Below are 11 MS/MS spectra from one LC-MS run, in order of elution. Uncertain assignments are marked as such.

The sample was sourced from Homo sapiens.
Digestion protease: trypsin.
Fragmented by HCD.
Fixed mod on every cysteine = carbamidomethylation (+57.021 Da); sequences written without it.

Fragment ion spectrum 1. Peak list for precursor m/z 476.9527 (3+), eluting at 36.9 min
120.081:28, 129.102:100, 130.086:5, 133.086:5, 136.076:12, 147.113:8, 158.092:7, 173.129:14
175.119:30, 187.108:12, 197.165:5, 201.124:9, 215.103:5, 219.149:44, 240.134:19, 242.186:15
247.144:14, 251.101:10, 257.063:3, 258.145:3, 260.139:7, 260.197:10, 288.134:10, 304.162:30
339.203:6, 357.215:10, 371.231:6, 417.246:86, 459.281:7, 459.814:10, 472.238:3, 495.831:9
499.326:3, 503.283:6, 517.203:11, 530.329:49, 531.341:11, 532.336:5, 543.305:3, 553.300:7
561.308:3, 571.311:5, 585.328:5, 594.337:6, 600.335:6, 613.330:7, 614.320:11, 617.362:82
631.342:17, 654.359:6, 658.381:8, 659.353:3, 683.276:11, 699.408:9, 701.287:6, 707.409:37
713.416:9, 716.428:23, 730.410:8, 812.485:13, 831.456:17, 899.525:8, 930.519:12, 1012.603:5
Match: LKEKVDVSLIER [almost certain, 99%]
Modified residues: none; Formula: C63H113N17O20; Matched intensity: 53%; Protein's organism: Homo sapiens
Fragment annotation: y(1)-NH3+ = 158.092; internal SL-CO = 173.129; y(1)+ = 175.119; internal VS = 187.108; internal SL = 201.124; internal VD = 215.103; internal KE-H2O = 240.134; b(2)+ = 242.186; internal KE = 258.145; y(2)+ = 304.162; b(6)++ = 357.215; b(3)+ = 371.231; y(3)+ = 417.246; internal EKVD = 472.238; b(4)+ = 499.326; y(4)+ = 530.329; y(10)-H2O++ = 585.328; y(10)++ = 594.337; y(5)-NH3+ = 600.335; y(5)+ = 617.362; y(11)++ = 658.381; y(6)-NH3+ = 699.408; b(6)+ = 713.416; y(6)+ = 716.428; b(7)+ = 812.485; y(7)+ = 831.456; b(8)+ = 899.525; y(8)+ = 930.519; b(9)+ = 1012.603

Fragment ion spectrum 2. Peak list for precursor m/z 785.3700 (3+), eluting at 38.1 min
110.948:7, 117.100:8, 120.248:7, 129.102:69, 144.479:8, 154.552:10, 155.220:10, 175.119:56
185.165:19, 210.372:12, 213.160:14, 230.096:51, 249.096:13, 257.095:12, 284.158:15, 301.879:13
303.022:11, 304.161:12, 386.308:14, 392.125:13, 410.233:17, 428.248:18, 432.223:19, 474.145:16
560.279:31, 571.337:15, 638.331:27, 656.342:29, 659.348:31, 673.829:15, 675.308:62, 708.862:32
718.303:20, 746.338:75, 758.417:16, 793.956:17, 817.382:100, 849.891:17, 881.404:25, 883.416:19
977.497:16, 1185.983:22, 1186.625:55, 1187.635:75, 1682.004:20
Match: VLSQPMPPTAGEAEQ[Deamidated]AADQQER [highly likely, 90%]
Modified residues: deamidation on Q15; Formula: C97H156N28O38S; Matched intensity: 43%; Protein's organism: Homo sapiens
Fragment annotation: y(1)+ = 175.119; a(2)+ = 185.165; b(2)+ = 213.160; y(2)+ = 304.161; b(4)-H2O+ = 410.233; b(4)+ = 428.248; y(3)+ = 432.223; y(4)+ = 560.279; b(6)-H2O+ = 638.331; b(6)+ = 656.342; y(5)+ = 675.308; y(6)+ = 746.338; y(7)+ = 817.382; y(16)++ = 849.891

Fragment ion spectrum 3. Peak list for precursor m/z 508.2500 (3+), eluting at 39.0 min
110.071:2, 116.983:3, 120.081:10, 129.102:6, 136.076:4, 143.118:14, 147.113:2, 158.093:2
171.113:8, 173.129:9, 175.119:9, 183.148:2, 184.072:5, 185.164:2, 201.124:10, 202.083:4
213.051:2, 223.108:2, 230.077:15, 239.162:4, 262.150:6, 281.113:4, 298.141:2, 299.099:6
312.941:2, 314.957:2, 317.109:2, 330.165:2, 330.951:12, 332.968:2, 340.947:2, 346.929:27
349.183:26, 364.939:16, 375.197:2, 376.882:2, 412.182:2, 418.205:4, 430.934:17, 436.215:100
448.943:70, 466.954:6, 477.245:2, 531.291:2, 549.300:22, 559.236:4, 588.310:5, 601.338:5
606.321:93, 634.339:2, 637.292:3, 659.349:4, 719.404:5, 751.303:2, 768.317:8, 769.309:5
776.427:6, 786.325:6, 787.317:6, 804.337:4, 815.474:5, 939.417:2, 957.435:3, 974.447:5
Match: NDSLESTGLGLSSSR [almost certain, 99%]
Modified residues: none; Formula: C60H103N19O27; Matched intensity: 61%; Protein's organism: Homo sapiens
Fragment annotation: internal GL-CO = 143.118; y(1)-NH3+ = 158.093; internal GL = 171.113; internal SL-CO = 173.129; y(1)+ = 175.119; internal SL = 201.124; a(2)+ = 202.083; b(2)-NH3+ = 213.051; b(2)+ = 230.077; y(2)+ = 262.150; b(3)-H2O+ = 299.099; b(3)+ = 317.109; internal SLE = 330.165; y(3)+ = 349.183; b(4)-H2O+ = 412.182; y(4)-H2O+ = 418.205; y(4)+ = 436.215; y(5)-H2O+ = 531.291; y(5)+ = 549.300; b(5)+ = 559.236; y(6)-H2O+ = 588.310; y(6)+ = 606.321; y(7)+ = 719.404; y(8)+ = 776.427; b(8)-H2O+ = 786.325; b(8)-NH3+ = 787.317; b(8)+ = 804.337; b(10)+ = 974.447

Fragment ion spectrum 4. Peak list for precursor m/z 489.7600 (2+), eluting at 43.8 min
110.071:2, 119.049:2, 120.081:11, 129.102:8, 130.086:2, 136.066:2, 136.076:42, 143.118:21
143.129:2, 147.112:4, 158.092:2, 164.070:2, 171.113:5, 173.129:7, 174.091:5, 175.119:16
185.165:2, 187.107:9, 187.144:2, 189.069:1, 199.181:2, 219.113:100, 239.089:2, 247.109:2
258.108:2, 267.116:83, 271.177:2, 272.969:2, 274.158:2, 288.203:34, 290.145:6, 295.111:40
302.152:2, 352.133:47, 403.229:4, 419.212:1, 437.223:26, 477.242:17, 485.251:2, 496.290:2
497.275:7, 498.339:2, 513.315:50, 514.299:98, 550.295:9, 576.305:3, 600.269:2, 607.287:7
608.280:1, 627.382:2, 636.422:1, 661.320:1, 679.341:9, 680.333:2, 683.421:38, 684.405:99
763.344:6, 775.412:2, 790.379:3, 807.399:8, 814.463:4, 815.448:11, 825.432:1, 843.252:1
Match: YMGIPQ[Deamidated]IR [almost certain, 99%]
Modified residues: deamidation on Q6; Formula: C44H71N11O12S; Matched intensity: 58%; Protein's organism: Homo sapiens
Fragment annotation: imm. Y = 136.076; internal GI-CO = 143.118; y(1)-NH3+ = 158.092; internal GI = 171.113; y(1)+ = 175.119; internal MG = 189.069; a(2)+ = 267.116; y(2)-NH3+ = 271.177; y(2)+ = 288.203; b(2)+ = 295.111; internal MGI = 302.152; b(3)+ = 352.133; y(4)-H2O+ = 496.290; y(4)-NH3+ = 497.275; y(4)+ = 514.299; y(5)+ = 627.382; y(6)+ = 684.405; y(7)+ = 815.448

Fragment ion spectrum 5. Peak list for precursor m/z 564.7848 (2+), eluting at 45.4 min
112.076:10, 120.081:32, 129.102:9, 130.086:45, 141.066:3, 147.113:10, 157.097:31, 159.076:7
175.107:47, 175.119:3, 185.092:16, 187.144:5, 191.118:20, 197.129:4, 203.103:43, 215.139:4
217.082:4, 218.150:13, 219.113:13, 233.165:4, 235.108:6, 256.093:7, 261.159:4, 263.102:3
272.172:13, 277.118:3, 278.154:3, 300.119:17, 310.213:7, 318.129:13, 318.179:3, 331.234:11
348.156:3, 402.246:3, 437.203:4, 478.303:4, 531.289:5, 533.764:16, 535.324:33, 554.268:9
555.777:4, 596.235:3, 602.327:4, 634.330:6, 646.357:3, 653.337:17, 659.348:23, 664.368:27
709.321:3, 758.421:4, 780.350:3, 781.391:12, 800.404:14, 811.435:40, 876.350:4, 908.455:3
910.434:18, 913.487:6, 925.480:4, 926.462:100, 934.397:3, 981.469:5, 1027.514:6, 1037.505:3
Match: TTN[Deamidated]FEGFLAK [almost certain, 99%]
Modified residues: deamidation on N3; Formula: C52H77N11O17; Matched intensity: 62%; Protein's organism: Homo sapiens
Fragment annotation: imm. F = 120.081; y(1)-H2O+ = 129.102; y(1)-NH3+ = 130.086; y(1)+ = 147.113; a(2)+ = 175.107; b(2)-H2O+ = 185.092; b(2)+ = 203.103; internal TN[Deamidated] = 217.082; y(2)+ = 218.150; internal FL-CO = 233.165; internal N[Deamidated]F-CO = 235.108; internal FL = 261.159; internal N[Deamidated]F = 263.102; internal FE = 277.118; b(3)-H2O+ = 300.119; b(3)+ = 318.129; internal GFL = 318.179; y(3)+ = 331.234; y(4)+ = 478.303; y(5)+ = 535.324; prec-H2O++ = 555.777; y(6)-H2O+ = 646.357; y(6)+ = 664.368; y(7)+ = 811.435; y(8)-H2O+ = 908.455; y(8)+ = 926.462; y(9)+ = 1027.514

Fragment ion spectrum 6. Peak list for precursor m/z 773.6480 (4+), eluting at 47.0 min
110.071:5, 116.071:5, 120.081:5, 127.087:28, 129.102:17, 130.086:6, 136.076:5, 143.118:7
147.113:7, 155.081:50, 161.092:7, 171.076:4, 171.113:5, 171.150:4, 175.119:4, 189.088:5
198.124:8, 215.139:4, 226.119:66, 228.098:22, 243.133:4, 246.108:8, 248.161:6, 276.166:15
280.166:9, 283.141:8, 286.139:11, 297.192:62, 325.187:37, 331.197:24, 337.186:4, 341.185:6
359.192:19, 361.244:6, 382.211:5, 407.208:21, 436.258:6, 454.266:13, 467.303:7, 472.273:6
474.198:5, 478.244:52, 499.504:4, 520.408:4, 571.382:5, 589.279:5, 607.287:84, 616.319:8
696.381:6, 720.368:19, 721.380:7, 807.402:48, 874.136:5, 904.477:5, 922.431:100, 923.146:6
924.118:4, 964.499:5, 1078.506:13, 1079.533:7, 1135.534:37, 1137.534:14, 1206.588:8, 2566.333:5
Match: RHLTTSITTLNHLHM[Oxidation]LAGGVDSLEAMTR [highly likely, 90%]
Modified residues: oxidation on M15; Formula: C130H219N41O42S2; Matched intensity: 44%; Protein's organism: Homo sapiens
Fragment annotation: imm. H = 110.071; internal TS-CO = 161.092; internal TS-H2O = 171.076; y(1)+ = 175.119; internal TS = 189.088; internal LT = 215.139; internal LE = 243.133; y(2)+ = 276.166; y(3)+ = 407.208; y(4)+ = 478.244; y(5)-H2O+ = 589.279; y(5)+ = 607.287; b(6)+ = 696.381; y(6)+ = 720.368; y(7)+ = 807.402; y(8)+ = 922.431; y(10)+ = 1078.506; y(11)+ = 1135.534; y(12)+ = 1206.588

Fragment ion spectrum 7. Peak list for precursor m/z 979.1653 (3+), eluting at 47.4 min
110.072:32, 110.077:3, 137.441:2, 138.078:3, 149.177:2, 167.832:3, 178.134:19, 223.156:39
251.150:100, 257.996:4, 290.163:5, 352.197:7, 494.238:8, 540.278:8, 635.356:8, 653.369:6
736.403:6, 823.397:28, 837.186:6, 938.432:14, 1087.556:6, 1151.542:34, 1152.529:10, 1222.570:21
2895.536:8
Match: HLTTSITTLNHLHMLAGGVDSLEAM[Oxidation]TR [highly likely, 90%]
Modified residues: oxidation on M25; Formula: C124H207N37O41S2; Matched intensity: 82%; Protein's organism: Homo sapiens
Fragment annotation: imm. H = 110.072; a(2)+ = 223.156; b(2)+ = 251.150; b(3)+ = 352.197; y(4)+ = 494.238; b(5)+ = 540.278; b(6)-H2O+ = 635.356; b(6)+ = 653.369; b(7)-H2O+ = 736.403; y(7)+ = 823.397; y(8)+ = 938.432; y(11)+ = 1151.542; y(12)+ = 1222.570

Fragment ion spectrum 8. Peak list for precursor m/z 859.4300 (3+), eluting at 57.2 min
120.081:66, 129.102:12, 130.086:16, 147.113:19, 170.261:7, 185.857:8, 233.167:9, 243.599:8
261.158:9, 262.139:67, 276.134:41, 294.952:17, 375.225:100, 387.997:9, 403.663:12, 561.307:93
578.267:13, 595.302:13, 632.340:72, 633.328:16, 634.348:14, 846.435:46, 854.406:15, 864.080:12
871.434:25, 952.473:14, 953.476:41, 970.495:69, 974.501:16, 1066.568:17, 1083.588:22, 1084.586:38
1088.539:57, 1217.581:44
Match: QHLSEYLVLFQENQDVAWLDK at M+1 [more likely than not, 80%]; or QHLSEYLVLFQ[Deamidated]ENQDVAWLDK [less likely, 10%]
Protein's organism: Homo sapiens
Fragment annotation, taking the likeliest candidate: imm. F = 120.081; y(1)-H2O+ = 129.102; y(1)-NH3+ = 130.086; y(1)+ = 147.113; internal LF-CO = 233.167; internal LF = 261.158; y(2)+ = 262.139; internal FQ = 276.134; y(3)+ = 375.225; y(4)+ = 561.307; b(5)-NH3+ = 578.267; y(5)+ = 632.340; y(7)+ = 846.435; b(7)-NH3+ = 854.406; b(7)+ = 871.434; b(8)-NH3+ = 953.476; b(8)+ = 970.495; y(8)+ = 974.501; b(9)-NH3+ = 1066.568; b(9)+ = 1083.588; b(9)+ iso1 = 1084.586; y(9)+ = 1088.539; y(10)+ = 1217.581

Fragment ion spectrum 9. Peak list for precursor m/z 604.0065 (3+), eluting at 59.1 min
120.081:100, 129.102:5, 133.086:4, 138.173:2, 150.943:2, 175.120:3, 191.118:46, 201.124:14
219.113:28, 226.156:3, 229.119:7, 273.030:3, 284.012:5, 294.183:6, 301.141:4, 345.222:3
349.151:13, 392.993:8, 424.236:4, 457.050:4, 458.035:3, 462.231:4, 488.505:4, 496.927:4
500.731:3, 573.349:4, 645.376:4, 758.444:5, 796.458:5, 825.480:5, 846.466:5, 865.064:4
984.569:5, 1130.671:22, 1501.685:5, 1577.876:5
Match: FANSFIPKFITHLFK [highly likely, 90%]
Modified residues: none; Formula: C91H132N20O19; Matched intensity: 68%; Protein's organism: Homo sapiens
Fragment annotation: imm. F = 120.081; y(1)-H2O+ = 129.102; a(2)+ = 191.118; b(2)+ = 219.113; internal PK = 226.156; y(2)+ = 294.183; internal NSF = 349.151; y(5)+ = 645.376; y(6)+ = 758.444; y(13)++ = 796.458; y(9)+ = 1130.671

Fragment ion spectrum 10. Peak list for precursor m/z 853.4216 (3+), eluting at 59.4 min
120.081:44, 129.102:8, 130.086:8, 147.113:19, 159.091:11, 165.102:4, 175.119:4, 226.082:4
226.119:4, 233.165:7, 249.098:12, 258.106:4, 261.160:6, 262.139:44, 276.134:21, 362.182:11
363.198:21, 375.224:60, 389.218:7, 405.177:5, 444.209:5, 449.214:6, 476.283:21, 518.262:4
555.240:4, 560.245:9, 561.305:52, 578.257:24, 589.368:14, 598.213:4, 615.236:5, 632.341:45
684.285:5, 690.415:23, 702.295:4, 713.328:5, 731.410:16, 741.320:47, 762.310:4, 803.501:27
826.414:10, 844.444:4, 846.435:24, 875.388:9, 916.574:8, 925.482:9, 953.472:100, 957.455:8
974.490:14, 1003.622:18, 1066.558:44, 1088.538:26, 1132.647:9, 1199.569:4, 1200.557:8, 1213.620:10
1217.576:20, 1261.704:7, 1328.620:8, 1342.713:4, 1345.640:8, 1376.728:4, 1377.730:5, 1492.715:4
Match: [Gln->pyro-Glu]-QHLSEYLVLFQENQDVAWLDK [almost certain, 99%]
Modified residues: cyclisation to pyroglutamate on the N-terminus; Formula: C118H172N28O36; Matched intensity: 76%; Protein's organism: Homo sapiens
Fragment annotation: imm. F = 120.081; y(1)-H2O+ = 129.102; y(1)-NH3+ = 130.086; y(1)+ = 147.113; imm. W = 159.091; internal LF-CO = 233.165; b(2)+ = 249.098; internal QE = 258.106; internal LF = 261.160; y(2)+ = 262.139; internal FQ = 276.134; b(3)+ = 362.182; y(3)+ = 375.224; internal LFQ = 389.218; internal FQE = 405.177; b(4)+ = 449.214; internal LFQE = 518.262; b(5)-H2O+ = 560.245; y(4)+ = 561.305; b(5)+ = 578.257; y(5)+ = 632.341; a(6)+ = 713.328; y(6)+ = 731.410; b(6)+ = 741.320; y(7)+ = 846.435; a(8)+ = 925.482; b(8)+ = 953.472; y(8)+ = 974.490; b(9)+ = 1066.558; y(9)+ = 1088.538; y(10)-H2O+ = 1199.569; y(10)-NH3+ = 1200.557; b(10)+ = 1213.620; y(10)+ = 1217.576; y(11)-NH3+ = 1328.620; y(11)+ = 1345.640; y(12)+ = 1492.715

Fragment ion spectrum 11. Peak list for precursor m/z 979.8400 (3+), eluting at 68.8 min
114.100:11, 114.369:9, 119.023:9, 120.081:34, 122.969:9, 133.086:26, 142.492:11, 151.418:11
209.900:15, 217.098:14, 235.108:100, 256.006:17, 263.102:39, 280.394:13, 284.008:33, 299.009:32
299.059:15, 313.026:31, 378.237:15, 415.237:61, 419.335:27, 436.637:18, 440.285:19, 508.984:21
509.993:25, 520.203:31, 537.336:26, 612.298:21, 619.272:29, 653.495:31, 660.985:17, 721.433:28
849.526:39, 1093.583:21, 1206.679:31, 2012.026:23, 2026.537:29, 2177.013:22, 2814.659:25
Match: DFEGAVDLLDKLNHYLEDKPSPPPVK at M+1 [highly likely, 90%]
Modified residues: none; Formula: C134H206N32O42; Matched intensity: 40%; Protein's organism: Homo sapiens
Fragment annotation: imm. F = 120.081; a(2)+ = 235.108; b(2)+ = 263.102; y(4)+ = 440.285; b(5)+ = 520.203; y(5)+ = 537.336; b(6)+ = 619.272; y(7)+ = 721.433; y(8)+ = 849.526; y(10)+ = 1093.583; y(11)+ = 1206.679